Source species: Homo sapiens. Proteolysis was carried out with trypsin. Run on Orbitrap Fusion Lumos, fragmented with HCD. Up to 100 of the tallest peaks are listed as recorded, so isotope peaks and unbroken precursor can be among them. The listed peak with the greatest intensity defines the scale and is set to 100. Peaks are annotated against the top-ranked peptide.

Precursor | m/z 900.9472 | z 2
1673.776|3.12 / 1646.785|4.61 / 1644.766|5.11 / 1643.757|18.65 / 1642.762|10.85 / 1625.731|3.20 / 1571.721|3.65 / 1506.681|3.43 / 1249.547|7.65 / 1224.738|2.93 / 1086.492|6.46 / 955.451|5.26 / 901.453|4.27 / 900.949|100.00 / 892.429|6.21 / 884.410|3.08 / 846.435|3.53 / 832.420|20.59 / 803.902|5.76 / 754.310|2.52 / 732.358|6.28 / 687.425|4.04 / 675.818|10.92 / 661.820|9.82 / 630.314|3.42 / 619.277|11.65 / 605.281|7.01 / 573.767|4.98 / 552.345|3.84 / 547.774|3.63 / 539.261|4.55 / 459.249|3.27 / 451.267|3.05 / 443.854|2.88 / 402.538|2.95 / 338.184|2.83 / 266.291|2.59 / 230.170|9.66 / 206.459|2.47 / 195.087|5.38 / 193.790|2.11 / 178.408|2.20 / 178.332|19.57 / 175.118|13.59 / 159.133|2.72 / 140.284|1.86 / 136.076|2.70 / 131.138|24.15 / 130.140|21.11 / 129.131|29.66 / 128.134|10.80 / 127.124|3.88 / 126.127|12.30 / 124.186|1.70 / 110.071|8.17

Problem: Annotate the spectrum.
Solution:
110.071	imm H
126.127	reporter ion
127.124	reporter ion
128.134	reporter ion
129.131	reporter ion
130.140	reporter ion
131.138	reporter ion
136.076	imm Y
175.118	y1
195.087	b2
230.170	tag ion
338.184	y2
451.267	y3
459.249	b6 2+
539.261	b7 2+
552.345	b3
619.277	b8 2+
675.818	b9 2+
732.358	b10 2+
803.902	y10 2+
832.420	y11 2+
846.435	b5
884.410	y6
892.429	precursor-NH3 2+
900.949	precursor 2+
901.453	precursor 2+ M+1
955.451	y7
1086.492	y8
1249.547	y9
1646.785	y11-NH3

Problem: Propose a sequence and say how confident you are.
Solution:
1) HGK[TMT6plex]YMAC[Carbamidomethyl]C[Carbamidomethyl]LLYR (prob. 99%)

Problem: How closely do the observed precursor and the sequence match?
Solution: Using the theoretical m/z of 900.9491, one obtains an error of -2.1 ppm.